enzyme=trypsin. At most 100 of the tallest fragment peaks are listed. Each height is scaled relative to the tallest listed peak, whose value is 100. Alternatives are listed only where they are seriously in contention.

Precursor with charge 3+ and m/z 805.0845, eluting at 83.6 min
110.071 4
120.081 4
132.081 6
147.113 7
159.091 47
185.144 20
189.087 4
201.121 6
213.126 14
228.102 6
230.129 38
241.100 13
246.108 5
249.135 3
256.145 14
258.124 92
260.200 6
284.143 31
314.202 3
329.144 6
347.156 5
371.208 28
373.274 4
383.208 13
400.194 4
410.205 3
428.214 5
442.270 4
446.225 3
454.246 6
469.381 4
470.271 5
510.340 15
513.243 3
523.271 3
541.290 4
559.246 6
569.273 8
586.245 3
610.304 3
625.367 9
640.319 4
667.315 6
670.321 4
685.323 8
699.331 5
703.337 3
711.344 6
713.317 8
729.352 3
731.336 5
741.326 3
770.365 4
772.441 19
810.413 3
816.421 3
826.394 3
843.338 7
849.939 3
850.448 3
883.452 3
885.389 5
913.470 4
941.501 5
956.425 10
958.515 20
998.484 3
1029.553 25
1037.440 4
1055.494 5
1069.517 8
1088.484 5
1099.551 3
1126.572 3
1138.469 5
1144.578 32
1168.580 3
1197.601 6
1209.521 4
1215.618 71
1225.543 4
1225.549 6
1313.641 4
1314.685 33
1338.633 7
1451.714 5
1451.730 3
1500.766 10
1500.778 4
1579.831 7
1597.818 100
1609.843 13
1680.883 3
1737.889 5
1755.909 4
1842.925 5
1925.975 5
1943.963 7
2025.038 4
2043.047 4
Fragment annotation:
- 147.113: y1
- 260.200: y2
- 510.340: y4
- 625.367: y5
- 772.441: y6
- 958.515: y7
- 1029.553: y8
- 1144.578: y9
- 1215.618: y10
- 1314.685: y11
- 1500.766: y12
- 1597.818: y13
- 849.939: y14++
- 1755.909: y15
- 1842.925: y16
- 1943.963: y17
- 2043.047: y18
- 258.124: b2
- 371.208: b3
- 470.271: b4
- 816.421: b8
- 913.470: b9
- 1099.551: b10
- 941.501: y7-NH3
- 1126.572: y9-H2O
- 1197.601: y10-H2O
- 1737.889: y15-H2O
- 1925.975: y17-H2O
- 2025.038: y18-H2O
- 230.129: a2
- 189.087: internal TS
- 246.108: internal TSG
- 347.156: internal TSGT
- 383.208: internal PWV
- 454.246: internal PWVA
- 513.243: internal FDHI
- 569.273: internal PWVAD
- 586.245: internal WFDH
- 110.071: imm H
- 120.081: imm F
- 159.091: imm W
- 850.448: y14++ isotope
Candidates:
1. WAIVTSGTPWVADAWFDHILK (0.99)
Cleavages seen: 18 of 20